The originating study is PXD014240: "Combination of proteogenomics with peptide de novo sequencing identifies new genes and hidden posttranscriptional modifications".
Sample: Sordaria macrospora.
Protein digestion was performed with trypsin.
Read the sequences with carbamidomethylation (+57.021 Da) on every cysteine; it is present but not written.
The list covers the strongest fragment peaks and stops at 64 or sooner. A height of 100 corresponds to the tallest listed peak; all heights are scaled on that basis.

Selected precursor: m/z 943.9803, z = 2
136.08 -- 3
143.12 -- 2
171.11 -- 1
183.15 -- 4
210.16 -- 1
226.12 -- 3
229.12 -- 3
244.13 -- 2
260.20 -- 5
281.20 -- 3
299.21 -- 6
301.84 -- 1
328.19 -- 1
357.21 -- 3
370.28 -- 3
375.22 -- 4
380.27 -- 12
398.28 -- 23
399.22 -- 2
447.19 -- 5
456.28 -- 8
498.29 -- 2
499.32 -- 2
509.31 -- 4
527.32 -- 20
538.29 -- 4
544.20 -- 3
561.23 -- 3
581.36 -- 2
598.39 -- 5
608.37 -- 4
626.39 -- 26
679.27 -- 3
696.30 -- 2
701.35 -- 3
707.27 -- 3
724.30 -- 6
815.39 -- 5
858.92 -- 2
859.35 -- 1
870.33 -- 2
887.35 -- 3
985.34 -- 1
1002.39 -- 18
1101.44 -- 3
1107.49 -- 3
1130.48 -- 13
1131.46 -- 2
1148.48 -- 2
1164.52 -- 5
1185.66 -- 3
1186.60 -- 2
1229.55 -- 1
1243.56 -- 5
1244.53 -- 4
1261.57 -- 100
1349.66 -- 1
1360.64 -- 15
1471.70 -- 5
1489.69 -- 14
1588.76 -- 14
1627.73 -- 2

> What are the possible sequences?
GLKVEVPGYENYYDKL - very high

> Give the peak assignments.
mz,ion
136.08,imm Y
143.12,a2
171.11,b2
229.12,VE internal
244.13,DK internal
260.20,y2
281.20,b3-H2O
299.21,b3
328.19,VEV internal
357.21,y3-H2O
370.28,a4
375.22,y3
380.27,b4-H2O
398.28,b4
447.19,PGYE internal
456.28,KVEV internal
499.32,a5
509.31,b5-H2O
527.32,b5
538.29,y4
561.23,PGYEN internal
598.39,a6
608.37,b6-H2O
626.39,b6
701.35,y5
724.30,PGYENY internal
815.39,y6
858.92,y14++
1107.49,y8
1164.52,y9
1186.60,b11
1243.56,y10-H2O
1244.53,y10-NH3
1261.57,y10
1349.66,b12
1360.64,y11
1489.69,y12
1588.76,y13

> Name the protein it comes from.
Elongation factor 2 (SMACR_00852, A0A8S9A7J5), residues 829 to 844.

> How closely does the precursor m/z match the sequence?
-0.1 ppm, based on a calculated m/z of 943.9804.

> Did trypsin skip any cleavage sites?
Yes: after K3 and K15 (2 in all).